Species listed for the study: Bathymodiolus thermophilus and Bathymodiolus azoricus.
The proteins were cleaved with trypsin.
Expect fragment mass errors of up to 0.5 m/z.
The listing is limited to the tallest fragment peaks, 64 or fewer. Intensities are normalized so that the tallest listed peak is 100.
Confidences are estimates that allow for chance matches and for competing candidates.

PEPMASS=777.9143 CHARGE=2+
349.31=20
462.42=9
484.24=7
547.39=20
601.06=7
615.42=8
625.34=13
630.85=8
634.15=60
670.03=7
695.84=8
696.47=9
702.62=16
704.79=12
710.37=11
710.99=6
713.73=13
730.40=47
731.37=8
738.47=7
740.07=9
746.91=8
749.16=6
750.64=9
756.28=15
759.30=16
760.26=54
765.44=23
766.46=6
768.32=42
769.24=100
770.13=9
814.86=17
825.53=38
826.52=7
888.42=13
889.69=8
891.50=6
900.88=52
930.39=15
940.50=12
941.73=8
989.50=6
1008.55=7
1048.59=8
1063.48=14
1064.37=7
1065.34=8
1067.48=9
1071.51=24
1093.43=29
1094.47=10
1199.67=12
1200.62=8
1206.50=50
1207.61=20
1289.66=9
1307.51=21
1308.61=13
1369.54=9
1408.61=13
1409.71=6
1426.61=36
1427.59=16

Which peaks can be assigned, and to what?
769.24 is p-H2O^2 | 1206.50 is b11 | 730.40 is b7 | 825.53 is y7 | 1426.61 is y13 | 1093.43 is b10 | 1071.51 is y9 | 1307.51 is b12 | 547.39 is b10^2 | 1207.61 is b11 M+1 | 1427.59 is y13 M+1 | 930.39 is b9 | 1308.61 is b12 M+1 | 625.34 is y5 | 1408.61 is b13 | 713.73 is y13^2 | 940.50 is y8 | 704.79 is b13^2 or y13-H2O^2 | 1199.67 is y10 | 1094.47 is b10 M+1 | 1289.66 is b12-H2O | 1369.54 is y12 | 1200.62 is y10 M+1 | 731.37 is b7 M+1 | 826.52 is y7 M+1 | 484.24 is b5 | 738.47 is y6

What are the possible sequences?
KGGLQMDSLYITTK
How sure: firm, 99%

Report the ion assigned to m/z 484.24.
At m/z 484.24: b5, corresponding to the first 5 residues (KGGLQ), charge 1+.

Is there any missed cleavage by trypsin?
Uncut after K1; total 1.